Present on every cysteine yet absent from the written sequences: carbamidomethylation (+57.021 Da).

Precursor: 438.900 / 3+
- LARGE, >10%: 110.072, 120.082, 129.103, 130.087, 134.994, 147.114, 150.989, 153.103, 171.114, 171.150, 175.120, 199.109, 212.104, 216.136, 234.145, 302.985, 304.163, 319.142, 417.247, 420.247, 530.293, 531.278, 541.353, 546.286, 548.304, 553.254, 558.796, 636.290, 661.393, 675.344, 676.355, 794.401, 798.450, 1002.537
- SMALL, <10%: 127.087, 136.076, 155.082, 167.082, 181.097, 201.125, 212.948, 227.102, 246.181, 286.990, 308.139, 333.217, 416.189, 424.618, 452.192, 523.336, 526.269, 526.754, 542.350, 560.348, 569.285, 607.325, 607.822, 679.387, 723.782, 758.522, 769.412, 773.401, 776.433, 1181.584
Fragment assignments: 171.114 [a2], 129.103 [y1-H2O], 661.393 [y6], 199.109 [b2], 420.247 [y4], 234.145 [y2], 147.114 [y1], 548.304 [y5], 130.087 [y1-NH3], 798.450 [y7], 531.278 [y5-NH3], 110.072 [immonium H], 212.104 [internal-PN], 553.254 [internal-PNGFH], 636.290 [b6-H2O], 216.136 [y2-H2O], 120.082 [immonium F], 558.796 [y10^2], 1002.537 [y9], 319.142 [b6-NH3^2], 530.293 [y5-H2O], 333.217 [y3], 607.822 [y11^2+i], 607.325 [y11^2], 181.097 [b2-H2O]
Best candidate: TPNGFHLQSVSK - 0.99
PTMs: none
Theoretical neutral mass: 1313.6728 Da
Bond coverage: 10 of 11
Organism: Homo sapiens
Order taken from the database: G4-F5

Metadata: Species of origin: Homo sapiens. These are HCD spectra.